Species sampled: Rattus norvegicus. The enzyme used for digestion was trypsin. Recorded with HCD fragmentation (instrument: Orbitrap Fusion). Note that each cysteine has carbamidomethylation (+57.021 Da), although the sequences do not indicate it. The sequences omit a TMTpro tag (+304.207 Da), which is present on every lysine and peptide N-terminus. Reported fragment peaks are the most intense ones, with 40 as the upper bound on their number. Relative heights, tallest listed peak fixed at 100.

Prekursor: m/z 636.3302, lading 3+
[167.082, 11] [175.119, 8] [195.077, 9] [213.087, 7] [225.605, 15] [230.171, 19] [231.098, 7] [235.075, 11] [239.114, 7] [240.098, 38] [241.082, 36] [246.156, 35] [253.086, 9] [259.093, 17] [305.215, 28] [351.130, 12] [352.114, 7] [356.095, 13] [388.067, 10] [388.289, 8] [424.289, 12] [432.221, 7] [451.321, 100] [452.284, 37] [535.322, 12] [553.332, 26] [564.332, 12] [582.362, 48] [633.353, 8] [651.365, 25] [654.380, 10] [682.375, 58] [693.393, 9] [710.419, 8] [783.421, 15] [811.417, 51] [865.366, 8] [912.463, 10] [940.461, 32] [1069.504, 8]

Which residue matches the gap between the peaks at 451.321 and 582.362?
Between the peaks lies a gap of 131.041, matching methionine (M), for which the residue mass is 131.040.

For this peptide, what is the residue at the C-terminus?
It is lysine (K).

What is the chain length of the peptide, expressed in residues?
Its length is 10 residues.

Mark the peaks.
213.087 -> internal-TE-H2O, 231.098 -> internal-TE, 241.082 -> internal-EE-H2O, 259.093 -> internal-EE, 305.215 -> tag ion, 424.289 -> a1, 451.321 -> y1, 452.284 -> b1, 535.322 -> b2-H2O, 553.332 -> b2, 582.362 -> y2, 654.380 -> a3, 682.375 -> b3, 693.393 -> y3-NH3, 710.419 -> y3, 783.421 -> a4, 811.417 -> b4, 912.463 -> a5, 940.461 -> b5, 1069.504 -> b6

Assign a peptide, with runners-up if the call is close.
FTEEEEQQMK - almost certain

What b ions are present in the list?
b1, b2, b3, b4, b5 and b6.